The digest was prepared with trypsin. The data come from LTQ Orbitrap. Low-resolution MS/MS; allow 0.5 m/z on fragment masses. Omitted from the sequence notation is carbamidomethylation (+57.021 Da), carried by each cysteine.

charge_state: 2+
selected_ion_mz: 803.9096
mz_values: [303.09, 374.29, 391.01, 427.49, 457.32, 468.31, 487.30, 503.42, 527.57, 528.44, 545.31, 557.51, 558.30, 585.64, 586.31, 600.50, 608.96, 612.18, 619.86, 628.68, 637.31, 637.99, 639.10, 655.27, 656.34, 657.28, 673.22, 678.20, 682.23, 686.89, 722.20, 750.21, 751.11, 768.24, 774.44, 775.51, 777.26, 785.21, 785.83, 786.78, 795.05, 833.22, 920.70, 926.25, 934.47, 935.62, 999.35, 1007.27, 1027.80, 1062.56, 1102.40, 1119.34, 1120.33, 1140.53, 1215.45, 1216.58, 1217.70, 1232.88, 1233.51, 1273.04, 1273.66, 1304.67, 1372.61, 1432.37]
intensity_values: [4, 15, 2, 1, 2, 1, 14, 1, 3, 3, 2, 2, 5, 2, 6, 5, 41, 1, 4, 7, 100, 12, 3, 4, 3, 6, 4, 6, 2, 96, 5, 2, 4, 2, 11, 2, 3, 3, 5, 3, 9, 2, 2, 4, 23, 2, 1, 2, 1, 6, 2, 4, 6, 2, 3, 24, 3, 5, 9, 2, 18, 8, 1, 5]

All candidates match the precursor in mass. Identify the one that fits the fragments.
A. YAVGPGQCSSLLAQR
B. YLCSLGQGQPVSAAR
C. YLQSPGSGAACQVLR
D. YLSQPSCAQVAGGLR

Best fit: A
The matched b and y ions number 25 for A, 9 for B, 3 for C and 3 for D.

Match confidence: 0.99
Interpreted peaks: {"y2": 303.09, "y3": 374.29, "y4": 487.30, "b6": 545.31, "y5": 600.50, "y11++": 608.96, "y12++": 637.31, "b7-H2O": 655.27, "b7": 673.22, "y13++": 686.89, "y7": 774.44, "y7 iso1": 775.51, "parent-H2O++": 795.05, "b8": 833.22, "y8": 934.47, "y8 iso1": 935.62, "y9": 1062.56, "y11": 1216.58, "y11 iso1": 1217.70, "b12": 1233.51, "y12": 1273.66, "b13": 1304.67}